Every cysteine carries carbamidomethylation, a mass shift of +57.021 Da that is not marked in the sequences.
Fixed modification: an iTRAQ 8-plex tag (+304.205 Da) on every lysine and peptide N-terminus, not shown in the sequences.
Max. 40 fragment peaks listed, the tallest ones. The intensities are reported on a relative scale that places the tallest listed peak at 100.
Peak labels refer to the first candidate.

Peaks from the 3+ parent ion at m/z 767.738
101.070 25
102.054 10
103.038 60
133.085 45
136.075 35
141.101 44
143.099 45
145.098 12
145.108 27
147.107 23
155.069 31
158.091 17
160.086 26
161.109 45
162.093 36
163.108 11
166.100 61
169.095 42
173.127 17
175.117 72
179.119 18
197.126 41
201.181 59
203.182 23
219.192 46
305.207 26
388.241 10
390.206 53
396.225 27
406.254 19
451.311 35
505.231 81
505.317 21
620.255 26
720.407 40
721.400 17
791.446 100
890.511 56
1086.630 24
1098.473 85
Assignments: 101.070 immonium Q, 136.075 immonium Y, 141.101 PA-CO internal, 158.091 y1-NH3, 169.095 PA internal, 175.117 y1, 197.126 VP internal, 305.207 cleaved tag, 390.206 y3, 406.254 b1, 505.231 y4, 505.317 b2, 620.255 y5, 720.407 b4, 791.446 b5, 890.511 b6, 1086.630 b8-H2O, 1098.473 y9
Best match: TVTNAVITVPAYFN[+0.9840]DSQR (confidence 0.99)
Monoisotopic mass: 2300.1955 Da; Intensity explained: 54%; Taxon: Drosophila melanogaster

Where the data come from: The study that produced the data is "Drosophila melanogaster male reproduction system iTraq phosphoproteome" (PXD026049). The sample was prepared from Drosophila melanogaster. Recorded for this sample: material: male reproductive system (testis, accessory gland, ejaculatory duct, ejaculatory bulb); extract: TiO2 phosphopeptide enrichment; mixed conditions: Wolbachia wMel-infected and uninfected males, 3 replicates each. Digestion: trypsin. Spectra were acquired by HCD fragmentation; the instrument was Q Exactive HF.